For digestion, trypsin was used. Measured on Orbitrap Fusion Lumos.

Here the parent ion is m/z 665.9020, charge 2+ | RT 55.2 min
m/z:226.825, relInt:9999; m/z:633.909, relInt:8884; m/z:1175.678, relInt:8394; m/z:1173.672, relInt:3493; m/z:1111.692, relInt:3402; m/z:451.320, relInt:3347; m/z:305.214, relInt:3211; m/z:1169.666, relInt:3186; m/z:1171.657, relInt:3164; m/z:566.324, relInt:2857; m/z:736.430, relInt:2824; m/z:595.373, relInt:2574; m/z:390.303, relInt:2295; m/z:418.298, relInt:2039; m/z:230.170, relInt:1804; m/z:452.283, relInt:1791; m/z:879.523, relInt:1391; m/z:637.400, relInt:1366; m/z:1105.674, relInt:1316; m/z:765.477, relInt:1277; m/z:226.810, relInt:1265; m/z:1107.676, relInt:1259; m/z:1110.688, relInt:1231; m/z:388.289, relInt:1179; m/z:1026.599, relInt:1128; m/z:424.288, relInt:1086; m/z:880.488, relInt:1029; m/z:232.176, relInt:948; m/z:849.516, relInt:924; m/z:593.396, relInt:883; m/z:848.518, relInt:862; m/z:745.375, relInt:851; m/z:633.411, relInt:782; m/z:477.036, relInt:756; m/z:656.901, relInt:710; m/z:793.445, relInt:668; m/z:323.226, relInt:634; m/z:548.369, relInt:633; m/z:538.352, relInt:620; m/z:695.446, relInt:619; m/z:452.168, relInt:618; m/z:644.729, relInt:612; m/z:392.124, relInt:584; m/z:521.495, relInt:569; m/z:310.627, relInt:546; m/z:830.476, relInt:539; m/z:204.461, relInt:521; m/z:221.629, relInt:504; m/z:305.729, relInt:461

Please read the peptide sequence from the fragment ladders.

The precursor has m/z 665.9020 and charge 2+, which gives a neutral mass of 1329.789 Da.

y ions, from the C-terminus, starting at water plus a proton (19.018):
y1 451.320: +432.302 = K(+304.21)
y2 538.352: +87.032 = S
y3 595.373: +57.021 = G
y5 765.477: +170.104 = possibly A + V, or G + L/I (order not shown)
y6 879.523: +114.046 = N
Delta mass, final y ion to intact peptide (MH+): 451.27 = F with the terminal +304.21

Here is the b series, read from the N-terminus and starting from a proton (1.007):
b1 452.283: +451.276 = F with the terminal +304.21
b2 566.324: +114.041 = N
b4 736.430: +170.106 = possibly A + V, or G + L/I (order not shown)
b5 793.445: +57.015 = G
b6 880.488: +87.043 = S
From the last b ion to the whole peptide (MH+ - H2O): 432.30 = K(+304.21)

Together the steps give [+304.2071]-FN<gap 170.106>GSK[+304.2071], with each open stretch written as its mass.

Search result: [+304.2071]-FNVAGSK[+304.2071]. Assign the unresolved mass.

170.106 = VA (calculated 170.106)
Whole peptide: calculated 1329.790 Da, measured 1329.789.

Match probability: 98%
Peak identities: y1 +K[+304.2071] 451.320, y2 +S 538.352, y3 +G 595.373, y5 +VA 765.477, y6 +N 879.523, b1 +[+304.2071]-F 452.283, b2 +N 566.324, b4 +VA 736.430, b5 +G 793.445, b6 +S 880.488, a1 424.288, a3 637.400, precursor-18(2+) 656.901, intact tag 305.214